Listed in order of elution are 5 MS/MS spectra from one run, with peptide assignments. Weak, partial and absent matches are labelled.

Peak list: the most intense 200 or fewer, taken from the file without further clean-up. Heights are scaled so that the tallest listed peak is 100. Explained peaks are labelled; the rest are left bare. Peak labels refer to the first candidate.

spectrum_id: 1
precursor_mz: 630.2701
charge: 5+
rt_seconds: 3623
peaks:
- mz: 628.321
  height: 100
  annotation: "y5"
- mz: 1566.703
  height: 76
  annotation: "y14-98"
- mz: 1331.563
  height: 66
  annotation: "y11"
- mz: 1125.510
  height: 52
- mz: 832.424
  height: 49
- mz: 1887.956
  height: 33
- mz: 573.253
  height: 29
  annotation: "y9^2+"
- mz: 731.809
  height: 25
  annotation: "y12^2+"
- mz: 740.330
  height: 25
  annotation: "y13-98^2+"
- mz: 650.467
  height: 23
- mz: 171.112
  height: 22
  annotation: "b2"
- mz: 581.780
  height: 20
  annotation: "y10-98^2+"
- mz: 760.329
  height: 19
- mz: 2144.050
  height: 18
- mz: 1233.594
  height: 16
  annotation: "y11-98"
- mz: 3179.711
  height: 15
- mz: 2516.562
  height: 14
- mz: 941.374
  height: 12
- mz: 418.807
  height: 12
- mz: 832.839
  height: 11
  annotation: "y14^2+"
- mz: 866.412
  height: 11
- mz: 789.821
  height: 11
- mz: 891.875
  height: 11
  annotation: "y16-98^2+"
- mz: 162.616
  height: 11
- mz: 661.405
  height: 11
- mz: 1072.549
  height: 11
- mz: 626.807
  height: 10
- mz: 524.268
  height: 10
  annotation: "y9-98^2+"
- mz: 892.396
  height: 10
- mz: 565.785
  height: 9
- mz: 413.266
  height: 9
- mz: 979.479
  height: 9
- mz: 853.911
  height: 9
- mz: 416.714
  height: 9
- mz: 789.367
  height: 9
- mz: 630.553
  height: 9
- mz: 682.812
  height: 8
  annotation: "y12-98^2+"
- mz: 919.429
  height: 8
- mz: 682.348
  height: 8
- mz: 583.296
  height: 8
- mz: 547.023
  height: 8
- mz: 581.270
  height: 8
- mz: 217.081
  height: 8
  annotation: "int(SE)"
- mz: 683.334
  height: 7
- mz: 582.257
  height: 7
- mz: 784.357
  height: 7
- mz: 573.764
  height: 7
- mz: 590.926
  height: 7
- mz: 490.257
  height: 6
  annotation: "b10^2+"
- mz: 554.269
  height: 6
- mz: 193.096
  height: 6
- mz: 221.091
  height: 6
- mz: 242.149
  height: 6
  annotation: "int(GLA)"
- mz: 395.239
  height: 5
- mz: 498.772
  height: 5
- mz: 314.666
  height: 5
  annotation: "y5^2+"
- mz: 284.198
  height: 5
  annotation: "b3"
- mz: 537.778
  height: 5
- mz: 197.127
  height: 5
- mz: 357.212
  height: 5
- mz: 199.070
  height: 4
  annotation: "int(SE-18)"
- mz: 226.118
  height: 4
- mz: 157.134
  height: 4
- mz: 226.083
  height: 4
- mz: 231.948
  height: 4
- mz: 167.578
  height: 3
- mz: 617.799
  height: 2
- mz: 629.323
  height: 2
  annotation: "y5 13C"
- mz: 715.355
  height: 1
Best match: LGLAVMHGEAQC(+57.02)SESDMADGRHS(+79.97)PPC(+57.02)VR (90%)
Precursor error: -1.6 ppm
Matched intensity: 46%
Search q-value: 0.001
Measured neutral mass: 3146.314 Da

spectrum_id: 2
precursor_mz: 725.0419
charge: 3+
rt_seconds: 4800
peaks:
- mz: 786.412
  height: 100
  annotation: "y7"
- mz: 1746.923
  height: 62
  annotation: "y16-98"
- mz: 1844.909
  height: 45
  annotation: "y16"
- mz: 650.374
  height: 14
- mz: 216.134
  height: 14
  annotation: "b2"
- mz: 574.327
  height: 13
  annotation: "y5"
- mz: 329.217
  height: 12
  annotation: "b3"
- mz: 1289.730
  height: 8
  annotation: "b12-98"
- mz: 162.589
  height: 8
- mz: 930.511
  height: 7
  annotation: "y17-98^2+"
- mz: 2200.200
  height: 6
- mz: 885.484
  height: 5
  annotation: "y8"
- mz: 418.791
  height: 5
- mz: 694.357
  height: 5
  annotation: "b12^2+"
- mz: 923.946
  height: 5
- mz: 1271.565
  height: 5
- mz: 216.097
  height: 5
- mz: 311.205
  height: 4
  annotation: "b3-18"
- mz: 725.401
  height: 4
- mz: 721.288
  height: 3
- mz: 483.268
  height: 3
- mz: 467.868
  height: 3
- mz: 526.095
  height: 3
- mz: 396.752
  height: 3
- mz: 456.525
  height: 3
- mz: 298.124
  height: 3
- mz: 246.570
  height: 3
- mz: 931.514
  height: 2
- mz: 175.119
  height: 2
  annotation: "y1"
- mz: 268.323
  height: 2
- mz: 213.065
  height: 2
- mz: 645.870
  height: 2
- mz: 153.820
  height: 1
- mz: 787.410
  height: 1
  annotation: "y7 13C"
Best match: SKIPRPMS(+79.97)PTLVPDQLSAR (75%) or SKIPRPMSPT(+79.97)LVPDQLSAR (15%)
Localization is not certain.
Measured neutral mass: 2172.104 Da

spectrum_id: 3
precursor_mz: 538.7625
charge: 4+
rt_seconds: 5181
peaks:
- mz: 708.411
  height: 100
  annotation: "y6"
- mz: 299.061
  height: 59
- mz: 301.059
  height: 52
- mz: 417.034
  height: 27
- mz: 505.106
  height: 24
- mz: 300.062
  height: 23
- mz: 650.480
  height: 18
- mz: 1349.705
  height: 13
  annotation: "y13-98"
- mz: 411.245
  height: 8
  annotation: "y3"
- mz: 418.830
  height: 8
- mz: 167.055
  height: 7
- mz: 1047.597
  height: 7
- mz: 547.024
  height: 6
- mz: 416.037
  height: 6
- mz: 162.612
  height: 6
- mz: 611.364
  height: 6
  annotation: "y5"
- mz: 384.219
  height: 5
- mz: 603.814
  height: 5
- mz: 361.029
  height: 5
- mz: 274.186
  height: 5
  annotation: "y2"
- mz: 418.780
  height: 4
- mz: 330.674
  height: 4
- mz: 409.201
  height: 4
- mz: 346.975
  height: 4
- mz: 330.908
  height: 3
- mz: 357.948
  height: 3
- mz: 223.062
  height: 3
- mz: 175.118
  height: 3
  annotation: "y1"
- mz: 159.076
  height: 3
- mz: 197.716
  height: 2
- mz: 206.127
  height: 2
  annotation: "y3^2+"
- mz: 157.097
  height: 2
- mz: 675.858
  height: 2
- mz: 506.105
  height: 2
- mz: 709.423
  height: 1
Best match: YKDANIMS(+79.97)PGSSLPSLHVR (75%) or YKDANIMSPGSS(+79.97)LPSLHVR (10%) or YKDANIMSPGS(+79.97)SLPSLHVR (5%)
Localization is not certain.
Measured neutral mass: 2151.021 Da

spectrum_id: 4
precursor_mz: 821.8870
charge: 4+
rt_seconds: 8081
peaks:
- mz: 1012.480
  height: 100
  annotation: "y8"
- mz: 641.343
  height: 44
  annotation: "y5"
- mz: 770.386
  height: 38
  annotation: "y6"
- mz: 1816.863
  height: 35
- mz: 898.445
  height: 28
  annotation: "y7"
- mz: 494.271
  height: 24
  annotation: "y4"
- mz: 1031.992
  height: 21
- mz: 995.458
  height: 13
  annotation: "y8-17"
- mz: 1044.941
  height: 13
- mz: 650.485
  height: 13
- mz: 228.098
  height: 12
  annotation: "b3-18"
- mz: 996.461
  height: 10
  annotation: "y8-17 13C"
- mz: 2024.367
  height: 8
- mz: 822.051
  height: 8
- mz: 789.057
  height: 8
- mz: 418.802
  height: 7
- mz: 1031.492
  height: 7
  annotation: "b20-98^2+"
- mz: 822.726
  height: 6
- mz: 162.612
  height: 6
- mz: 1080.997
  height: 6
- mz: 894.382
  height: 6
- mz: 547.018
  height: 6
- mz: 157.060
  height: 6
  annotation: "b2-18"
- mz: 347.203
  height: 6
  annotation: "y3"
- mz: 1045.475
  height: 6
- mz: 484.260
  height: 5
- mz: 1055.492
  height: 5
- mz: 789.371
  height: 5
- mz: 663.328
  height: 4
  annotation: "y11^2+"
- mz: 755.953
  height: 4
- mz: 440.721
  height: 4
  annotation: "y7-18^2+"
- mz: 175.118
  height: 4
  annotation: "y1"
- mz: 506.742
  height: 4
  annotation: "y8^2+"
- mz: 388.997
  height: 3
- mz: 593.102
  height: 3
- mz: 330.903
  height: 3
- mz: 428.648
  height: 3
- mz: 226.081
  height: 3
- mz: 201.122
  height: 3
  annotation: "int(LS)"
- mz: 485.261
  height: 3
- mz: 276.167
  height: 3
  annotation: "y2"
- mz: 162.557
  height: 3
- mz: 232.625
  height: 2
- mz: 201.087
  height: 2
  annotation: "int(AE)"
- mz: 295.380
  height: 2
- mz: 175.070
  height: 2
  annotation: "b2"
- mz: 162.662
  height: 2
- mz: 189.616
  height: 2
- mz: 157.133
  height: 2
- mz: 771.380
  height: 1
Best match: SSAPAPRLSYDKVDFS(+79.97)SAEAINQEFFATR (30%) or SSAPAPRLSYDKVDFSS(+79.97)AEAINQEFFATR (25%) or SSAPAPRLS(+79.97)YDKVDFSSAEAINQEFFATR (15%) or SS(+79.97)APAPRLSYDKVDFSSAEAINQEFFATR (10%) or something unlisted (20%)
Localization is not certain.
Measured neutral mass: 3283.519 Da

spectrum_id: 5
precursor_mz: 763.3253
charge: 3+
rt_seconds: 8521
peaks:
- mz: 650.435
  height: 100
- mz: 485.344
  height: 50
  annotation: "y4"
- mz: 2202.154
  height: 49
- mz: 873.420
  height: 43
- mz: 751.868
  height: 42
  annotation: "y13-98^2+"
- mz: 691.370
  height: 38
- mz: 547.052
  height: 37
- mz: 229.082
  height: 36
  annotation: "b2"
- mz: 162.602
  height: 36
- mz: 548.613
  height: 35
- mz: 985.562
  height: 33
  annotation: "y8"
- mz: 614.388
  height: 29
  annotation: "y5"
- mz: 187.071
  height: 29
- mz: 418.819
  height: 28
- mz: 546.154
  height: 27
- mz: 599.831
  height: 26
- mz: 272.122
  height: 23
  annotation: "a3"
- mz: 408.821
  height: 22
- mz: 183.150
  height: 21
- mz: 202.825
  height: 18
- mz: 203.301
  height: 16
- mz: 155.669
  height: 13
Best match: (+42.01)-ADADSWDADS(+79.97)FELEEPLKK (75%) or (+42.01)-ADADS(+79.97)WDADSFELEEPLKK (10%)
Localization is not certain.
Measured neutral mass: 2286.954 Da

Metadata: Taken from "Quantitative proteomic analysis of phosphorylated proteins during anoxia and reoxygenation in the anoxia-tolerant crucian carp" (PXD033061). The specimen is from Carassius carassius. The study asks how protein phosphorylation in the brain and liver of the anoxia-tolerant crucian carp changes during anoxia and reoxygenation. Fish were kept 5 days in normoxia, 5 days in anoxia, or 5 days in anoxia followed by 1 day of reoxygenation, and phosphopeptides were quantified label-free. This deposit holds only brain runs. Brain tissue lysed, acetone-precipitated, reduced, alkylated and trypsin-digested; phosphopeptides enriched on TiO2; nano-LC C18 50 cm, 180 min gradient; Q Exactive data-dependent top-10 HCD, label-free quantitation. The peptides result from digestion with trypsin. Run on Q Exactive.